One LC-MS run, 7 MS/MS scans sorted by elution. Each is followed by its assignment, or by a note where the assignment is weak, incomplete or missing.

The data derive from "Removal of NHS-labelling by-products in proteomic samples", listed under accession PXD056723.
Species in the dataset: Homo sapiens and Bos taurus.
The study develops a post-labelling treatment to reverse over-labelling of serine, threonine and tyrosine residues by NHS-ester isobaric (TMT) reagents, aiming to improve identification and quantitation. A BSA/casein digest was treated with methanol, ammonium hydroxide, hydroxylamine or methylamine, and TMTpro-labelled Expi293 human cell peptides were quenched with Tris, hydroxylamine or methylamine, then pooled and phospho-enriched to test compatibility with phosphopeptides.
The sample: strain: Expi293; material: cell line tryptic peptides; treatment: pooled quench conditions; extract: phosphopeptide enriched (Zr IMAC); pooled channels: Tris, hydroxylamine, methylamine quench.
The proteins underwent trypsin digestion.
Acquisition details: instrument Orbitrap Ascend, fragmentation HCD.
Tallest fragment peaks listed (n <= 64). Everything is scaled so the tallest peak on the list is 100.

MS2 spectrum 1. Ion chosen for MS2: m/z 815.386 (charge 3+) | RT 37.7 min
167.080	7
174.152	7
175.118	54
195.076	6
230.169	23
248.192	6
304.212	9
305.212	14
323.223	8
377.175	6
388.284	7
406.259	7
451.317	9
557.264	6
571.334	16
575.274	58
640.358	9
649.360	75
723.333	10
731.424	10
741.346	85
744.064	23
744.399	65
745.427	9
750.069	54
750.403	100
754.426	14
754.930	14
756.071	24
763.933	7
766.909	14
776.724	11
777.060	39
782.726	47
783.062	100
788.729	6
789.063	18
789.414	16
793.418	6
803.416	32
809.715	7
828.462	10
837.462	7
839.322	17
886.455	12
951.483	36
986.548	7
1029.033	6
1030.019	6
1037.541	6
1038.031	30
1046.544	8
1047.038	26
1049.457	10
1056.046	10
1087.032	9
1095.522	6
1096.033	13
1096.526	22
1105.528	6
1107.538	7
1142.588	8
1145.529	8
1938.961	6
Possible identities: {"(tmtpro)-TSSK(tmtpro)ESS(ph)PIPS(ph)PTSDR": "85%", "(tmtpro)-TSSK(tmtpro)ES(ph)SPIPS(ph)PTSDR": "10%"}
Observed mass: 2443.136 Da; Order not shown by the fragments: S2-E5, S6-S7, P8-I9, P10-S11, P12-T13, S14-D15
What each peak is, taking the likeliest candidate:
* 783.062 = prec-H3PO4³⁺ isotope
* 741.346 = y7-H3PO4
* 649.360 = b7-H3PO4²⁺
* 575.274 = y5
* 175.118 = y1
* 782.726 = prec-H3PO4³⁺
* 951.483 = y9-H3PO4
* 803.416 = b9²⁺
* 839.322 = y7
* 571.334 = b5²⁺
* 754.930 = b9-H3PO4²⁺ isotope
* 754.426 = b9-H3PO4²⁺
* 305.212 = whole tag
* 886.455 = b11-H3PO4²⁺
* 1049.457 = y9
* 406.259 = b1
* 809.715 = prec-NH3³⁺
* 377.175 = y3
* 557.264 = y5-H2O

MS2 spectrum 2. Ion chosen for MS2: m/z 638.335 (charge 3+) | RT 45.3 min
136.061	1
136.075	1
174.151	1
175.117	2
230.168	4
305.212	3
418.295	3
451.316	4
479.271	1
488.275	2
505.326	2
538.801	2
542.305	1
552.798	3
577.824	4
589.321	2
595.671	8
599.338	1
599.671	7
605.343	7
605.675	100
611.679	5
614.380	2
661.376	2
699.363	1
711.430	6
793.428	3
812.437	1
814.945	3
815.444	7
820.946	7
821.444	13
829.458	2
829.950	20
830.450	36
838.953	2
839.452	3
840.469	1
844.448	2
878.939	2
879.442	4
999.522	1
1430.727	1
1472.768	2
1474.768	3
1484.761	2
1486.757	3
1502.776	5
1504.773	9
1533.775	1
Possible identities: {"(tmtpro)-LSS(ph)SASREPYK(tmtpro)": "50%", "(tmtpro)-LSSS(ph)ASREPYK(tmtpro)": "45%"}
Observed mass: 1911.983 Da
What each peak is, taking the likeliest candidate:
* 605.675 = prec-H3PO4³⁺
* 711.430 = y3
* 577.824 = y7²⁺
* 451.316 = y1
* 418.295 = b1
* 305.212 = whole tag
* 552.798 = b8-H3PO4²⁺
* 488.275 = b7-H3PO4²⁺
* 614.380 = y2
* 505.326 = b2
* 661.376 = b4-H3PO4
* 840.469 = y4
* 542.305 = y6²⁺
* 699.363 = y10-H3PO4²⁺
* 136.075 = immonium Y

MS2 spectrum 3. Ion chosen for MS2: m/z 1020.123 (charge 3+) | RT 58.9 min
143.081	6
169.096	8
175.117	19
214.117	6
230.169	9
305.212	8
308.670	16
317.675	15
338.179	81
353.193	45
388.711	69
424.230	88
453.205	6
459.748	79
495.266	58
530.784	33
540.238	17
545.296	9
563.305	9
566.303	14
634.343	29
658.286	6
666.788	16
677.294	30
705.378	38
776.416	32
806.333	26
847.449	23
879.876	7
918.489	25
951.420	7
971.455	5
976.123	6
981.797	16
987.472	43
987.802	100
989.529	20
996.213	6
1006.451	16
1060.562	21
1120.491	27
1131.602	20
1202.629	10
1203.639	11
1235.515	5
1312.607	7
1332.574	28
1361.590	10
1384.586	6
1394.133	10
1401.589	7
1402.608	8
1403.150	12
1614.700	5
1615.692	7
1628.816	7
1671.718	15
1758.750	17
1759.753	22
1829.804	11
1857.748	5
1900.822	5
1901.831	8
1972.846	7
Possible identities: {"(tmtpro)-GGGSAAAAAAAAASGGGVS(ph)PDNSIEHSDYR": "99%"}
Observed mass: 3057.347 Da; Order not shown by the fragments: G1-S4, S14-S19, S23-I24
What each peak is:
* 987.802 = prec-H3PO4³⁺ isotope
* 338.179 = y2
* 987.472 = prec-H3PO4³⁺
* 705.378 = b6
* 776.416 = b7
* 677.294 = y5
* 634.343 = b5
* 1332.574 = y11
* 1120.491 = y9
* 806.333 = y6
* 918.489 = b9
* 847.449 = b8
* 1759.753 = y17-H3PO4 isotope
* 1060.562 = b11
* 989.529 = b10
* 1131.602 = b12
* 175.117 = y1
* 540.238 = y4
* 1758.750 = y17-H3PO4
* 1006.451 = y8
* 666.788 = y11²⁺
* 1671.718 = y16-H3PO4
* 1203.639 = b13 isotope
* 1829.804 = y18-H3PO4
* 1202.629 = b13
* 563.305 = b4
* 545.296 = b4-H2O
* 1901.831 = y19-H3PO4 isotope
* 305.212 = whole tag
* 1628.816 = b19-H3PO4
* 1615.692 = y15-H3PO4 isotope
* 879.876 = y17-H3PO4²⁺
* 1401.589 = y12-H3PO4
* 214.117 = internal AAA
* 453.205 = y3
* 143.081 = internal AA
* 1614.700 = y15-H3PO4
* 1900.822 = y19-H3PO4
* 1235.515 = y10

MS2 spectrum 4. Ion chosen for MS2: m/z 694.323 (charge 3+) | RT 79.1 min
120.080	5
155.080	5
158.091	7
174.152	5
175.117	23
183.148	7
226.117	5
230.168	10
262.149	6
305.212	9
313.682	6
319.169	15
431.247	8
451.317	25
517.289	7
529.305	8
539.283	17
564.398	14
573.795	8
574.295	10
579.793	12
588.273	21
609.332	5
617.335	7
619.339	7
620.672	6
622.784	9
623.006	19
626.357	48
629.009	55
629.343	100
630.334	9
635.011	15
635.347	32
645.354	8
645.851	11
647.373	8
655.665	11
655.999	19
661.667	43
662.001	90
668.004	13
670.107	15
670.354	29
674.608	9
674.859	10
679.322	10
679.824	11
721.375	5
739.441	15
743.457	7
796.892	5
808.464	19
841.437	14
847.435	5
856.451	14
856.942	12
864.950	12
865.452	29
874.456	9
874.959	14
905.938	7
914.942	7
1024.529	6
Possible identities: {"(tmtpro)-LMRSS(ph)TDS(ph)LPGPISR": "65%", "(tmtpro)-LMRS(ph)STDS(ph)LPGPISR": "35%"}
Observed mass: 2079.947 Da
What each peak is, taking the likeliest candidate:
* 662.001 = prec-H3PO4³⁺ isotope
* 626.357 = y6
* 661.667 = prec-H3PO4³⁺
* 175.117 = y1
* 588.273 = b7²⁺
* 808.464 = y8-H3PO4
* 539.283 = b7-H3PO4²⁺
* 739.441 = y7
* 679.824 = b9-H3PO4²⁺ isotope
* 679.322 = b9-H3PO4²⁺
* 622.784 = b8-H3PO4²⁺
* 305.212 = whole tag
* 431.247 = b5-H3PO4²⁺
* 529.305 = y5
* 158.091 = y1-NH3
* 1024.529 = y10-H3PO4
* 262.149 = y2
* 313.682 = y6²⁺
* 609.332 = y6-NH3

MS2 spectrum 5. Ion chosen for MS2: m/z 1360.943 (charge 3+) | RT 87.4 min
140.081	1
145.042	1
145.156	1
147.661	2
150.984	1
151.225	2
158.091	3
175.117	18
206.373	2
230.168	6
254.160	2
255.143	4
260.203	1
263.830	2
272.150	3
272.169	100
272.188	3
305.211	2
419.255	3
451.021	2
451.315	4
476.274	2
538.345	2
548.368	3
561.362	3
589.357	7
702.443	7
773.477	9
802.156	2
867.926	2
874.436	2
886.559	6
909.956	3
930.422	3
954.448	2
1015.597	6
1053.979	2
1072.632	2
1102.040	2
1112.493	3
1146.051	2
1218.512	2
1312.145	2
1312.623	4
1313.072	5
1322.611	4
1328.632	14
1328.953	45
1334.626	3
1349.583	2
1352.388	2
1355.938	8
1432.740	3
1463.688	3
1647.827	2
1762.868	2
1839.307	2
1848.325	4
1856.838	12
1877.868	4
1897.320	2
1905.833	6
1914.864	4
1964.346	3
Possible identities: {"(tmtpro)-NGILAIEGTGSDVDDDMS(ph)GDEK(tmtpro)QDNESNVDPR": "85%"}
Observed mass: 4079.807 Da; Order not shown by the fragments: T9-D12, V13-D20, E21-D24, N25-D30
What each peak is:
* 272.169 = y2
* 175.117 = y1
* 773.477 = b5
* 702.443 = b4
* 589.357 = b3
* 886.559 = b6
* 1015.597 = b7
* 255.143 = y2-NH3
* 419.255 = b1
* 561.362 = a3
* 1432.740 = b12
* 158.091 = y1-NH3
* 930.422 = y8
* 867.926 = y12²⁺
* 305.211 = whole tag
* 1072.632 = b8
* 476.274 = b2
* 254.160 = y2-H2O
* 1839.307 = b29-NH3²⁺
* 1053.979 = y16-H3PO4²⁺

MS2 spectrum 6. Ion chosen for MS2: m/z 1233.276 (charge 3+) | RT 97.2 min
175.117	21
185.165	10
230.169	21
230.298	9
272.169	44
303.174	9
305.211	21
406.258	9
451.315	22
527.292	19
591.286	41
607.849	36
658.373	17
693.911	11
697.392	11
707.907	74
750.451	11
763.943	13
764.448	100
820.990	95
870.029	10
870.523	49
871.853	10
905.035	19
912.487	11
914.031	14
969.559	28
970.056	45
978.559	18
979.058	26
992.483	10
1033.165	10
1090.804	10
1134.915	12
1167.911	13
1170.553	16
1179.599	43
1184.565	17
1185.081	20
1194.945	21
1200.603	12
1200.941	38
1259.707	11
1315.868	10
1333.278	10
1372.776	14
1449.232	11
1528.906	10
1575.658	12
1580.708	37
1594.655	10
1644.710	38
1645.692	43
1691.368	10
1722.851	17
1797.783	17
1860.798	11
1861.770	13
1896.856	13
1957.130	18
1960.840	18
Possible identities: {"(tmtpro)-TFNK(tmtpro)DTVIIVSEPSEDEES(ph)QGLPTM(ox)AR": "75%", "(tmtpro)-TFNK(tmtpro)DTVIIVSEPS(ph)EDEESQGLPTM(ox)AR": "10%"}
Observed mass: 3696.806 Da
What each peak is, taking the likeliest candidate:
* 764.448 = b8²⁺
* 820.990 = b9²⁺
* 707.907 = b7²⁺
* 870.523 = b10²⁺
* 970.056 = b12-H2O²⁺ isotope
* 591.286 = y5
* 1644.710 = y15-H3PO4
* 1200.941 = prec-H3PO4³⁺ isotope
* 607.849 = b5²⁺
* 969.559 = b12-H2O²⁺
* 979.058 = b12²⁺ isotope
* 305.211 = whole tag
* 175.117 = y1
* 905.035 = b11-H2O²⁺
* 527.292 = y5-CH4SO
* 978.559 = b12²⁺
* 658.373 = b6²⁺
* 914.031 = b11²⁺
* 1200.603 = prec-H3PO4³⁺
* 697.392 = y7-CH4SO
* 406.258 = b1

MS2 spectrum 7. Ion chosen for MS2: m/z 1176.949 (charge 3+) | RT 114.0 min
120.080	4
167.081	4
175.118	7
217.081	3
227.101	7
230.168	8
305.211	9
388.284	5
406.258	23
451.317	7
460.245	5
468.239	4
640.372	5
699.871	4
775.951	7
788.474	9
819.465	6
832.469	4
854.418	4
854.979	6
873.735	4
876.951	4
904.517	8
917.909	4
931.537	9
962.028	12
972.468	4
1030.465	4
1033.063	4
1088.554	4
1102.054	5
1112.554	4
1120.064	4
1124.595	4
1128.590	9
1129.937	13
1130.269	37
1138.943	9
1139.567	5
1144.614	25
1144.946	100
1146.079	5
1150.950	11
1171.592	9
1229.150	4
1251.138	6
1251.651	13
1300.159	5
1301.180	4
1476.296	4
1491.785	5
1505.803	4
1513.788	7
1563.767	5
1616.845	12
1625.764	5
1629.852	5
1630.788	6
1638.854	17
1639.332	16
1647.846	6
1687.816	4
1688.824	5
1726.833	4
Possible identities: {"(tmtpro)-TPESIVPIAPELQPSTSRNQLVT(ph)PEPTSR": "50%", "(tmtpro)-TPESIVPIAPELQPSTS(ph)RNQLVTPEPTSR": "20%", "(tmtpro)-TPESIVPIAPELQPS(ph)TSRNQLVTPEPTSR": "15%", "(tmtpro)-TPESIVPIAPELQPST(ph)SRNQLVTPEPTSR": "5%"}
Observed mass: 3527.825 Da
What each peak is, taking the likeliest candidate:
* 406.258 = b1
* 305.211 = whole tag
* 931.537 = b6
* 175.118 = y1
* 1513.788 = y27²⁺
* 1251.138 = y22²⁺
* 460.245 = y4
* 832.469 = b5